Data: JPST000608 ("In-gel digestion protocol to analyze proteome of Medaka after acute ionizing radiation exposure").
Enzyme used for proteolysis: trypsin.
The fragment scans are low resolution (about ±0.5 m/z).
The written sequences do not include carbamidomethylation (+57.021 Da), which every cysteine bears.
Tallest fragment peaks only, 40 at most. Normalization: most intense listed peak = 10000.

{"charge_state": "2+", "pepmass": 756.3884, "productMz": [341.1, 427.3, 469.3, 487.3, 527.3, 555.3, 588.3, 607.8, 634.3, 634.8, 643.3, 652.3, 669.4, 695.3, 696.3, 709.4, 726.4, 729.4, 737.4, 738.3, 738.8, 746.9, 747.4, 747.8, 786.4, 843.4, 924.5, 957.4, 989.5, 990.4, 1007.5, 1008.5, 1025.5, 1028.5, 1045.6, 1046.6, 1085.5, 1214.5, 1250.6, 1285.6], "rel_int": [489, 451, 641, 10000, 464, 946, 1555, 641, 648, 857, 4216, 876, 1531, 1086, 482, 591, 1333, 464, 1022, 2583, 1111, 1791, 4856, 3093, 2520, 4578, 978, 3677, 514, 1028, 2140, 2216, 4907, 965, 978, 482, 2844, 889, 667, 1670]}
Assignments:
mz,ion
487.3,y5
588.3,y6
786.4,y8
843.4,y9
957.4,y10
1028.5,y11
1085.5,y12
1214.5,y13
607.8,y13++
1285.6,y14
643.3,y14++
427.3,b4
555.3,b6
669.4,b7
726.4,b8
924.5,b10
1025.5,b11
1250.6,b14
469.3,y5-H2O
634.3,y14-H2O++
652.3,b7-NH3
709.4,b8-NH3
1007.5,b11-H2O
1008.5,b11-NH3
527.3,a6
747.4,parent-H2O++
Suggested sequence: IIAEGANGPTTPGADK 0.99
Modifications: none; Monoisotopic mass: 1510.7627 Da; Precursor error: -0.3 ppm; Share of listed intensity explained: 78%; Backbone bonds with an ion: 10 of 15